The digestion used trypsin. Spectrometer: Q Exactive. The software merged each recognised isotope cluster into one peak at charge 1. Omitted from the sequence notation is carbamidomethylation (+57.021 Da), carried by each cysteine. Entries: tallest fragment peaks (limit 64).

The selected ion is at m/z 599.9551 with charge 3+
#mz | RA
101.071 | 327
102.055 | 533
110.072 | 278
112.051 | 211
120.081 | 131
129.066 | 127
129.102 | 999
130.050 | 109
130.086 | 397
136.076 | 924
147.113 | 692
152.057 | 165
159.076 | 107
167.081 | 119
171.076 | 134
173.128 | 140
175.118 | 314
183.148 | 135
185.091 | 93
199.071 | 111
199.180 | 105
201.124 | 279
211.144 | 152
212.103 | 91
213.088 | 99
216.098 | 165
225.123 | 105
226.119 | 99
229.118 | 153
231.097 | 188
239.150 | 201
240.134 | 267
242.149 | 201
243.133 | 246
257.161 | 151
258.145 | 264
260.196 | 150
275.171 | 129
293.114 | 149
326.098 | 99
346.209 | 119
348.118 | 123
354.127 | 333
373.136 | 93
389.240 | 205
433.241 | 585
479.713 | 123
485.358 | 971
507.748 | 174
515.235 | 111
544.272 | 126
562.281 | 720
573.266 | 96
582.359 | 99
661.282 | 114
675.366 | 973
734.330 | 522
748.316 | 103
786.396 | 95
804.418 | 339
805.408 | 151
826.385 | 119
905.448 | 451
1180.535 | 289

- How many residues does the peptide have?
  15 residues in total.

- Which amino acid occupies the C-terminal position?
  Lysine, K.

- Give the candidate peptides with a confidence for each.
  QKYEESQTELESAQK (firm, 99%)

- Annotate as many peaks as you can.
  101.071 a1; 102.055 immonium E; 120.081 b2-H2O(2+); 129.102 y1-H2O; 130.086 y1-NH3; 136.076 immonium Y; 147.113 y1; 159.076 internal SA; 213.088 internal TE-H2O; 216.098 internal SQ; 225.123 internal EL-H2O; 231.097 internal TE; 239.150 b2-H2O; 240.134 b2-NH3; 243.133 internal EL; 257.161 b2; 258.145 y2-NH3; 275.171 y2; 293.114 internal YE; 346.209 y3; 433.241 y4; 544.272 y5-H2O; 562.281 y5; 661.282 b5-NH3; 675.366 y6; 748.316 b6-NH3; 786.396 y7-H2O; 804.418 y7; 826.385 b14(2+); 905.448 y8

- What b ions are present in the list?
  b2 and b14.

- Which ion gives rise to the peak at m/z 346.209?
  The peak at m/z 346.209 is the ion y3, which here means the last 3 residues (AQK), charge 1+.

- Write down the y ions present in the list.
  y1, y2, y3, y4, y5, y6, y7 and y8.